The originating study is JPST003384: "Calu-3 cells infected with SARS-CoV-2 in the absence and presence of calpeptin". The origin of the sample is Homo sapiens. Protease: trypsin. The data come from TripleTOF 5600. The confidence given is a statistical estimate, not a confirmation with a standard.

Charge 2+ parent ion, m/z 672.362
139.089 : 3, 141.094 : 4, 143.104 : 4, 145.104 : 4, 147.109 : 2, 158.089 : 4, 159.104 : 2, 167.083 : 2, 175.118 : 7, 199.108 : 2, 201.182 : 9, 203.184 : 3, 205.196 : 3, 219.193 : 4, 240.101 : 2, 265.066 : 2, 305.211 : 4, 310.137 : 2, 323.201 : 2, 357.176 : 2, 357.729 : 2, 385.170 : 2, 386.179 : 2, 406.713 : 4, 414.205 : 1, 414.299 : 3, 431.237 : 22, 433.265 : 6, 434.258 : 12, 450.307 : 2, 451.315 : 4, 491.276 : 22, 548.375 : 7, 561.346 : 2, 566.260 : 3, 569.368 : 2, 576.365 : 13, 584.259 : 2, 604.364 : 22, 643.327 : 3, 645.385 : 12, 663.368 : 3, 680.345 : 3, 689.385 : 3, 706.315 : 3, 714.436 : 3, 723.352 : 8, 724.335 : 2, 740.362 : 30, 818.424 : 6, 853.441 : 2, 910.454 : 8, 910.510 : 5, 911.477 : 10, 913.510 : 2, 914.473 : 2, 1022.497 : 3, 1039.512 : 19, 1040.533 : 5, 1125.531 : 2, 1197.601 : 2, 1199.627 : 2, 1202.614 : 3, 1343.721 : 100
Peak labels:
m/z 175.118: y1 +R
m/z 431.237: y3 +QQ
m/z 643.327: y5 +PD
m/z 740.362: y6 +P
m/z 853.441: y7 +I
m/z 434.258: b1 +[iTRAQ8plex]-E
m/z 491.276: b2 +G
m/z 604.364: b3 +I
m/z 913.510: b6 +PPD
m/z 414.205: y3-NH3
m/z 723.352: y6-NH3
m/z 576.365: a3
m/z 663.368: prec-H2O++
m/z 1343.721: prec
m/z 566.260: int PPDQQ
m/z 305.211: whole tag
Match: [iTRAQ8plex]-EGIPPDQQR (very high)
Mods: an iTRAQ 8-plex tag on the N-terminus
Molecular formula: C50[13C]7H94N17[15N]O19
Share of listed intensity explained: 58%
Bond coverage: 6 of 8
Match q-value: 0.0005
Order not shown by the fragments: P5-D6